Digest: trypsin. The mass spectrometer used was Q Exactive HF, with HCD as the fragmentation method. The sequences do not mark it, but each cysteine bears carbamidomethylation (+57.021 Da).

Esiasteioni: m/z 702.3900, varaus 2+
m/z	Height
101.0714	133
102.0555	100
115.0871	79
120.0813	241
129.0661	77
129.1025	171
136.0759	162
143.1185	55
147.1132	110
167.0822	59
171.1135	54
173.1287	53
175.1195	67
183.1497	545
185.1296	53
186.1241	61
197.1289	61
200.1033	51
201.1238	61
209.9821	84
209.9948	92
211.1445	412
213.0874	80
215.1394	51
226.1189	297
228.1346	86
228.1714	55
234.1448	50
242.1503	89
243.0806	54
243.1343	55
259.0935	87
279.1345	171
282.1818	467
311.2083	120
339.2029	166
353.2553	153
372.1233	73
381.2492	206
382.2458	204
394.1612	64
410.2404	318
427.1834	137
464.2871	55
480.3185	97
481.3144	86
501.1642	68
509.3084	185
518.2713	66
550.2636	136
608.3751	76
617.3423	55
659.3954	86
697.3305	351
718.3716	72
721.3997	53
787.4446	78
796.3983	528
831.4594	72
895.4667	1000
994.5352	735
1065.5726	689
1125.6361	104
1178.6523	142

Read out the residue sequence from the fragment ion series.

With a charge of 2+, the precursor at m/z 702.3900 amounts to 1402.765 Da as a neutral molecule.

Beginning at water plus a proton (19.018), read the y ions from the C-terminus:
y2 279.1345: +260.1167 = a gap consistent with L/I + M(+15.99), or P + Y
y3 394.1612: +115.0267 = D
y4 550.2636: +156.1024 = R
y5 697.3305: +147.0669 = F
y6 796.3983: +99.0678 = V
y7 895.4667: +99.0684 = V
y8 994.5352: +99.0685 = V
y9 1065.5726: +71.0374 = A
y10 1178.6523: +113.0797 = L/I
The last y ion falls 225.12 short of MH+, which corresponds to a gap consistent with P + Q

The b ions, taken from the N-terminus, build up from a proton (1.007):
b? 129.0661: +128.0588 = a gap consistent with Q, or A + G
b? 226.1189: +97.0528 = P
b? 339.2029: +113.0840 = L/I
b? 410.2404: +71.0375 = A
b? 509.3084: +99.0680 = V
b? 608.3751: +99.0667 = V
b? 1125.6361: +517.2610 = a gap (residues unknown)
Delta (MH+ - H2O - last b): 260.13 = a gap consistent with L/I + M(+15.99), or P + Y

What the steps support is [gap 128.0588]PLAVVVFRD[gap 260.1167]; they leave the rest open. L stands for leucine or isoleucine, which have the same mass.

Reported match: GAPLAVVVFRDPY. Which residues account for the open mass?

The gap of 128.0588 is GA, calculated 128.059.
The gap of 260.1167 is PY, calculated 260.116.
Calculated mass 1402.761 Da; observed 1402.765 Da.

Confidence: very high
Annotation: 279.1345 [y2] | 394.1612 [y3] | 550.2636 [y4] | 697.3305 [y5] | 796.3983 [y6] | 895.4667 [y7] | 994.5352 [y8] | 1065.5726 [y9] | 1178.6523 [y10] | 129.0661 [b2] | 226.1189 [b3] | 339.2029 [b4] | 410.2404 [b5] | 509.3084 [b6] | 608.3751 [b7] | 1125.6361 [b11] | 101.0714 [a2] | 311.2083 [a4] | 382.2458 [a5] | 481.3144 [a6] | 143.1185 [int(AV-CO)] | 171.1135 [int(AV)] | 183.1497 [int(PL-CO)] | 185.1296 [int(LA)] | 211.1445 [int(PL)] | 213.0874 [int(DP)] | 282.1818 [int(APL)] | 381.2492 [int(PLAV)] | 480.3185 [int(PLAVV)] | 518.2713 [int(VFRD)] | 120.0813 [Imm-F] | 136.0759 [Imm-Y]